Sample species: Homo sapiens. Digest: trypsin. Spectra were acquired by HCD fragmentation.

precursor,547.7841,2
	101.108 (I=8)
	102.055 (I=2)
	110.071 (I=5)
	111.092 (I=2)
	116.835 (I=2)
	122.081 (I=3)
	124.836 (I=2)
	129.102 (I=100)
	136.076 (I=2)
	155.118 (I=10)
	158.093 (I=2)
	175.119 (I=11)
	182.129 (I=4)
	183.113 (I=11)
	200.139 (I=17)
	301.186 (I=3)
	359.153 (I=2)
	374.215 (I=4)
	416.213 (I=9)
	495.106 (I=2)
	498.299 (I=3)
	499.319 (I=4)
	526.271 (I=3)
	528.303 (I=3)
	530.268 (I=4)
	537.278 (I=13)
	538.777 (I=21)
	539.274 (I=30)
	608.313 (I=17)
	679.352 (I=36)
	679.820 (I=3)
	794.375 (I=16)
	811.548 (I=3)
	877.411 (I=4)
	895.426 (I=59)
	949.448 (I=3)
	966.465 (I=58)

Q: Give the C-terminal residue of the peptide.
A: Arginine (R).

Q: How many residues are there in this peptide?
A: The peptide has 10 residues.

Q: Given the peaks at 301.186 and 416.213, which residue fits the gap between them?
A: The gap equals 115.027 and corresponds to aspartate (D), which has a residue mass of 115.027.

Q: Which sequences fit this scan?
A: KATDAAYQAR
Confidence in the match: secure

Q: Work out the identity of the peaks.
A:
mz,ion
101.108,a1
136.076,Imm-Y
158.093,y1-NH3
175.119,y1
182.129,b2-H2O
183.113,b2-NH3
200.139,b2
301.186,b3
359.153,internal ATDA
374.215,y3
416.213,b4
537.278,y4
538.777,parent-H2O++
539.274,parent-NH3++
608.313,y5
679.352,y6
794.375,y7
877.411,y8-H2O
895.426,y8
966.465,y9